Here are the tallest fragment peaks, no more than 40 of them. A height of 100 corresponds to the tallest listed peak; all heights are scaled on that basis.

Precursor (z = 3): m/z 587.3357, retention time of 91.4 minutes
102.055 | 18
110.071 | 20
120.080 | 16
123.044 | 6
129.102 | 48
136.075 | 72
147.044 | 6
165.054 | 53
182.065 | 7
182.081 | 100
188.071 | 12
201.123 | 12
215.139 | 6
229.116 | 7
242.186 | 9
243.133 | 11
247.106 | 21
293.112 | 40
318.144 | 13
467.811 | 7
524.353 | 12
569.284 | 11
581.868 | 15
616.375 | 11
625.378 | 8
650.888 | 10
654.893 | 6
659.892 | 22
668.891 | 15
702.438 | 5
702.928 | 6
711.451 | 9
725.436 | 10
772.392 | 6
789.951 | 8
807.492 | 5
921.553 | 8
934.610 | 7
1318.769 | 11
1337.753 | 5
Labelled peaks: 182.081 y1 +Y, 242.186 b2 +IK, 934.610 b8, 467.811 b8²⁺, 524.353 b9²⁺ +L, 581.868 b10²⁺ +D, 625.378 b11²⁺ +S, 668.891 b12²⁺ +S, 725.436 b13²⁺ +L, 789.951 b14²⁺ +E, 293.112 y2-H2O, 616.375 b11-H2O²⁺, 1318.769 b12-H2O, 659.892 b12-H2O²⁺, 201.123 SL internal, 215.139 LE-CO internal, 229.116 LD internal, 243.133 LE internal, 102.055 E immonium, 136.075 Y immonium
Rank 1: IKNPRIVLLDSSLEY, probability 0.99
Formula: C80H134N20O24; Theoretical neutral mass: 1758.9880 Da; Mass error: -1.5 ppm; Cleavages seen: 8 of 14; From protein: T-complex protein 1 subunit gamma (CCT3, P49368); Observed mass: 1758.985 Da; Residues the ladder does not order: I1-K2, N3-L8

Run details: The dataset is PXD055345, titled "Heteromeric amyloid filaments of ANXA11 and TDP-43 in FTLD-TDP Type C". Sample organism: Homo sapiens. Proteolysis: chymotrypsin. Instrument: Q Exactive Plus; fragmentation: HCD.